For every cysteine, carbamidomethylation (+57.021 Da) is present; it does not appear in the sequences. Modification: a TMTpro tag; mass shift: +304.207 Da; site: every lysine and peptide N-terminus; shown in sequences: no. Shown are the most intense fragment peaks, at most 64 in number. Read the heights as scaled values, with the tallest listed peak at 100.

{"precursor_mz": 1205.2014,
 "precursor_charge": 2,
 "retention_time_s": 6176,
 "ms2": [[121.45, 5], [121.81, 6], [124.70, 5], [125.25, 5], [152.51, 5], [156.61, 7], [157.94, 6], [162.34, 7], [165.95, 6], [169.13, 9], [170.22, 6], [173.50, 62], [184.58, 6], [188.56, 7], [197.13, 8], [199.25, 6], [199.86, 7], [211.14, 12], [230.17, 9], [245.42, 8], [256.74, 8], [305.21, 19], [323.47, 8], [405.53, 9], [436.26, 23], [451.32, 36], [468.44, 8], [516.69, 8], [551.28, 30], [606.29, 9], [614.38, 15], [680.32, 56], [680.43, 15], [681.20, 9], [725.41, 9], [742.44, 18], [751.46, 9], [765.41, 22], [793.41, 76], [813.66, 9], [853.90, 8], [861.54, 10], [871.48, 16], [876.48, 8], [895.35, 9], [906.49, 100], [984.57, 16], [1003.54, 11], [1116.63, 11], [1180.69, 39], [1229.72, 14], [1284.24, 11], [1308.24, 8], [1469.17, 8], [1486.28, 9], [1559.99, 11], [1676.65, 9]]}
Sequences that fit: {"MDELLPLIPVLEQYK": "very high"}
Formula: C100[13C]14H187N19[15N]4O30S
Precursor mass error: -0.1 ppm
Intensity explained: 61%
Bond coverage: 13 of 14
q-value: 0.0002
Protein: Noelin-3 (Olfm3, P63057)
Order not fixed by the main ion series: P9-V10
Explained peaks: {"169.13": "internal PV-CO", "197.13": "internal PV", "211.14": "internal LP", "305.21": "intact tag", "436.26": "b1", "451.32": "y1", "551.28": "b2", "614.38": "y2", "680.32": "b3", "725.41": "y3-NH3", "742.44": "y3", "765.41": "a4", "793.41": "b4", "871.48": "y4", "906.49": "b5", "984.57": "y5", "1003.54": "b6", "1116.63": "b7", "1180.69": "y7", "1229.72": "b8"}

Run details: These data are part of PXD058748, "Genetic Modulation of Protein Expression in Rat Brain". Sample species: Rattus norvegicus. Sample details: material: whole brain. The peptides come from proteins digested with trypsin. The instrument was Orbitrap Fusion, and the fragmentation method was HCD.